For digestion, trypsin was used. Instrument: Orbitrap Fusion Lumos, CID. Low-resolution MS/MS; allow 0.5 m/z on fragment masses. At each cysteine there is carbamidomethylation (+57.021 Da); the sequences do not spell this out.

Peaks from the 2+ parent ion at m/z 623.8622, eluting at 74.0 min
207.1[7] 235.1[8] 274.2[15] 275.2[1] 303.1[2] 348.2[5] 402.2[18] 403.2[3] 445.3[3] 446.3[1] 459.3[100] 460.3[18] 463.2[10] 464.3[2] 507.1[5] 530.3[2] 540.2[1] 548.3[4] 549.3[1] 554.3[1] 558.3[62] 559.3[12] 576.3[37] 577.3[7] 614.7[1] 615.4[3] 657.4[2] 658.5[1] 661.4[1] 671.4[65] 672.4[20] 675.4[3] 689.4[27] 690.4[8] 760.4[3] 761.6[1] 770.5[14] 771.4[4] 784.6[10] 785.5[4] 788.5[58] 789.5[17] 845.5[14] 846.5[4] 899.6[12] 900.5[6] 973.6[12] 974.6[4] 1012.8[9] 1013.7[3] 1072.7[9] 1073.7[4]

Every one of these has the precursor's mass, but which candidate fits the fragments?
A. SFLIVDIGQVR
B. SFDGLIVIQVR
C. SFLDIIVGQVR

C
Count of matched b and y ions: 13 for A, 9 for B and 18 for C.

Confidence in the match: 99%
Marked peaks: 274.2 y2, 402.2 y3, 459.3 y4, 558.3 y5, 671.4 y6, 784.6 y7, 899.6 y8, 1012.8 y9, 507.1 y9^2, 235.1 b2, 348.2 b3, 463.2 b4, 576.3 b5, 689.4 b6, 788.5 b7, 845.5 b8, 973.6 b9, 1072.7 b10, 445.3 b4-H2O, 770.5 b7-H2O, 207.1 a2, 548.3 a5, 760.4 a7, 403.2 y3 M+1, 446.3 b4-H2O M+1, 460.3 y4 M+1, 464.3 b4 M+1, 559.3 y5 M+1, 577.3 b5 M+1, 672.4 y6 M+1, 690.4 b6 M+1, 771.4 b7-H2O M+1, 785.5 y7 M+1, 789.5 b7 M+1, 846.5 b8 M+1, 900.5 y8 M+1, 974.6 b9 M+1, 1013.7 y9 M+1, 1073.7 b10 M+1